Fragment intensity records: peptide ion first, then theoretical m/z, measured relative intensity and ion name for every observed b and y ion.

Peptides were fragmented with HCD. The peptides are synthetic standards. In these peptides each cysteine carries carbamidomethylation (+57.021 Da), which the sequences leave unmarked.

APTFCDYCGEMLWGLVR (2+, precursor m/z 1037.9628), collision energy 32
169.097 53 b2
175.119 46 y1
270.145 68 b3
274.187 28 y2
387.271 12 y3
417.213 24 b4
444.293 87 y4
577.244 13 b5
630.372 74 y5
692.271 28 b6
743.456 39 y6
855.334 9 b7
874.497 49 y7
1002.444 23 y16(2+)
1015.365 5 b8
1060.561 92 y9
1201.429 7 b10
1220.591 100 y10
1332.469 3 b11
1383.655 72 y11
1445.553 4 b12
1498.682 69 y12
1631.633 2 b13
1658.712 72 y13
1805.781 22 y14
1906.828 17 y15

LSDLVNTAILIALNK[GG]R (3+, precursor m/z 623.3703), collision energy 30
175.119 5 y1
201.123 21 b2
316.150 31 b3
358.214 5 y5(2+)
414.756 10 y6(2+)
429.234 6 b4
531.300 35 y3
644.384 50 y4
670.904 5 y11(2+)
715.421 100 y5
720.438 6 y12(2+)
743.393 5 b7
814.430 18 b8
828.505 58 y6
834.494 5 y14(2+)
878.010 5 y15(2+)
927.515 20 b9
941.589 49 y7
1040.599 7 b10
1054.673 22 y8
1125.710 9 y9
1340.801 5 y11

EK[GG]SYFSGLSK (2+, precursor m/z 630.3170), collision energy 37
147.113 38 y1
234.145 94 y2
347.229 13 y3
372.188 15 b2
404.250 37 y4
459.220 5 b3
491.282 64 y5
638.351 46 y6
801.414 36 y7
888.446 100 y8

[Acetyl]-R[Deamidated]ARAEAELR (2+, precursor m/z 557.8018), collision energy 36
175.119 44 y1
200.103 10 b1
271.140 2 b2
288.203 100 y2
417.246 3 y3
422.735 2 y7(2+)
427.241 5 b3
458.254 7 y8(2+)
488.283 17 y4
617.325 12 y5
627.321 10 b5
688.362 26 y6
698.358 10 b6
827.401 56 b7
915.501 2 y8
940.485 8 b8

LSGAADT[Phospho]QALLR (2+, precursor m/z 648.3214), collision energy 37
175.119 86 y1
201.123 40 b2
258.145 40 b3
288.203 56 y2
329.182 15 b4
400.219 14 b5
401.287 53 y3
472.324 100 y4
484.234 4 y8(2+)
515.246 4 b6
600.383 95 y5
896.424 20 y7
967.461 32 y8
1038.498 9 y9
1095.519 25 y10
1182.551 13 y11

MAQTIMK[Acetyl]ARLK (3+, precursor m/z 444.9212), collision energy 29
147.113 11 y1
203.085 29 b2
244.171 1 y4(2+)
260.197 5 y2
329.224 8 y5(2+)
331.143 6 b3
394.744 36 y6(2+)
416.298 11 y3
432.191 5 b4
451.286 20 y7(2+)
487.335 39 y4
501.810 51 y8(2+)
565.839 35 y9(2+)
601.358 100 y10(2+)
657.441 53 y5
788.481 98 y6
901.565 35 y7
1002.613 42 y8

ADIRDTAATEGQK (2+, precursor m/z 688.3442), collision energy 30
147.113 7 y1
275.171 1 y2
332.193 9 y3
461.235 2 y4
562.283 2 y5
571.283 1 b5
595.312 100 y11(2+)
633.320 1 y6
743.368 2 b7
805.405 2 y8
814.405 5 b8
915.453 6 b9
920.432 2 y9
1044.496 8 b10
1101.517 5 b11
1229.576 6 b12

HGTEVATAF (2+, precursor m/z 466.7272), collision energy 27
166.086 100 y1
237.123 30 y2
262.627 2 b5(2+)
298.145 5 b6(2+)
338.171 4 y3
348.669 8 b7(2+)
384.188 3 b8(2+)
425.178 8 b4
524.246 27 b5
595.283 38 b6
696.331 33 b7
767.368 49 b8

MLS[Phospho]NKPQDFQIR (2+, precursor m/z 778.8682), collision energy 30
175.119 6 y1
245.132 3 b2
288.203 2 y2
416.262 3 y3
452.238 3 y7(2+)
516.285 4 y8(2+)
563.330 19 y4
573.307 14 y9(2+)
654.268 2 b5
656.806 5 y10(2+)
678.357 8 y5
806.416 3 y6
903.468 100 y7
1031.563 5 y8
1145.606 9 y9

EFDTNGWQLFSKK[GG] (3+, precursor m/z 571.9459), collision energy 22
238.645 3 y3(2+)
261.156 17 y1
277.118 9 b2
312.179 18 y4(2+)
368.721 14 y5(2+)
389.251 9 y2
432.751 17 y6(2+)
476.283 51 y3
525.790 13 y7(2+)
554.301 44 y8(2+)
611.322 35 y9(2+)
623.351 100 y4
661.846 23 y10(2+)
664.257 13 b6
719.360 35 y11(2+)
736.435 76 y5
792.894 5 y12(2+)
850.337 9 b7
864.494 18 y6
978.395 12 b8
1091.479 4 b9

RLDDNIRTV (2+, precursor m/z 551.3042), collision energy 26
118.086 5 y1
219.134 12 y2
270.192 6 b2
385.219 44 b3
442.241 47 b7(2+)
492.765 18 b8(2+)
500.246 100 b4
602.362 95 y5
614.289 15 b5
717.389 39 y6
727.373 9 b6
832.416 6 y7
945.500 16 y8